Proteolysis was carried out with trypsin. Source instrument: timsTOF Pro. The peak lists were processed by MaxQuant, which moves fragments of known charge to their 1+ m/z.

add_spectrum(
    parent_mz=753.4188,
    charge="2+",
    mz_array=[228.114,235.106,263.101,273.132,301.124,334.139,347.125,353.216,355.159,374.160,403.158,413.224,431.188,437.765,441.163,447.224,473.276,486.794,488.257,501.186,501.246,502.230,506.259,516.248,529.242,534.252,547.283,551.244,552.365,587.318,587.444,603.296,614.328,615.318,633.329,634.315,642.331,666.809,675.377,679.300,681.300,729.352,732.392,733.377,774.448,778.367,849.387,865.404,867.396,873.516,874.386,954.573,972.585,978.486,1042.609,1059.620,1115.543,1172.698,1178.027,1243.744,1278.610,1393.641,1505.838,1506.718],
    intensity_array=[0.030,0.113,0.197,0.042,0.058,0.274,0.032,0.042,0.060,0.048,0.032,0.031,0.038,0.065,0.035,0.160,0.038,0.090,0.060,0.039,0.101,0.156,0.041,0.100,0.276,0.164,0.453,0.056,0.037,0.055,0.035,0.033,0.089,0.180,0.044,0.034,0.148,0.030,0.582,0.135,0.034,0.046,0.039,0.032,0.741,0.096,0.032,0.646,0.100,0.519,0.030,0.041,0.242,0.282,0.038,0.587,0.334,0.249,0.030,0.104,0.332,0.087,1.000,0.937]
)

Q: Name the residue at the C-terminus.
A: It is arginine (R).

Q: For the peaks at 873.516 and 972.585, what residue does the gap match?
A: Delta = 99.069; match: valine (V) (residue mass 99.068).

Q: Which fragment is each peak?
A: y5 547.28, y6 675.38, y7 774.45, y8 873.52, y9 972.59, y9++ 486.79, y10 1059.62, y11 1172.70, y12 1243.74, b2 263.10, b3 334.14, b4 447.22, b5 534.25, b6 633.33, b7 732.39, y9-H2O 954.57, b5-H2O 516.25, b6-H2O 615.32, a2 235.11, a5 506.26, precursor 1505.84

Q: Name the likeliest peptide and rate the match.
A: {"DFAISVVVKPSSTR": 0.99}

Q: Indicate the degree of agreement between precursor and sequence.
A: Taking 753.4197 as the calculated m/z, the error equals -1.3 ppm.

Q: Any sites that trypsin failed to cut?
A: None present.

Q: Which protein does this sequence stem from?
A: Collagen alpha-1(XV) chain (COL15A1, P39059), residues 90 to 103.

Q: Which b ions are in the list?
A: b2, b3, b4, b5, b6 and b7.